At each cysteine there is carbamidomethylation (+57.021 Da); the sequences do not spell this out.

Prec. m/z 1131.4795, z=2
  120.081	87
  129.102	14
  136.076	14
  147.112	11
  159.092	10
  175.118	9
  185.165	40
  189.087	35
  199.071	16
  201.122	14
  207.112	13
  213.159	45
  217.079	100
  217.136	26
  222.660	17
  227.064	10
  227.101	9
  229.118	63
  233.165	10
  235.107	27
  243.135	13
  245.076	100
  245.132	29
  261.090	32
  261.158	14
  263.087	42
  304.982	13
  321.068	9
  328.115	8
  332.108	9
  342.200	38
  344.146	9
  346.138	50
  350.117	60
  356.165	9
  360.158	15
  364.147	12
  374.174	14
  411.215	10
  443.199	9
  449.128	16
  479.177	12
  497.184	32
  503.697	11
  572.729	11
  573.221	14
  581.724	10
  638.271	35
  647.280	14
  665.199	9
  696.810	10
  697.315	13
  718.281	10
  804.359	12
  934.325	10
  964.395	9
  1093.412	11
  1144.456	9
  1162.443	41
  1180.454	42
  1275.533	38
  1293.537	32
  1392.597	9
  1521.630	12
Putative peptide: LVESECCQSSLVEMIFSED (secure)
Modifications: only the fixed ones | Theoretical neutral mass: 2260.9538 Da | Share of listed intensity explained: 76% | Bond coverage: 9 of 18 | Protein: Thioredoxin domain-containing protein 17 (Txndc17, Q9CQM5) | Location: 105-123 | Species: Mus musculus | Observed mass: 2260.944 Da
Ion assignments: imm(F) = 120.081 | a2 = 185.165 | internal ES-CO = 189.087 | internal ES-H2O = 199.071 | internal SL = 201.122 | internal FS-CO = 207.112 | b2 = 213.159 | internal ES = 217.079 | internal MI-CO = 217.136 | internal VE = 229.118 | internal IF-CO = 233.165 | internal FS = 235.107 | y2-H2O = 245.076 | internal MI = 245.132 | internal EM = 261.090 | internal IF = 261.158 | y2 = 263.087 | internal CC = 321.068 | y3-H2O = 332.108 | b3 = 342.200 | internal FSE-H2O = 346.138 | y3 = 350.117 | internal VEM = 360.158 | internal FSE = 364.147 | internal EMI = 374.174 | internal CCQ = 449.128 | y4-H2O = 479.177 | y4 = 497.184 | b9 = 1093.412 | b10-H2O = 1162.443 | b10 = 1180.454 | b11-H2O = 1275.533 | b11 = 1293.537 | b12 = 1392.597

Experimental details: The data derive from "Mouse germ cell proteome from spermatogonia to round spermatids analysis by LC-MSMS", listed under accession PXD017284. Organism(s): Mus musculus. Conditions of this sample: material: male germ cells; fraction: fraction 1. The protease used was trypsin. Note that the data were acquired on Q Exactive HF with HCD fragmentation.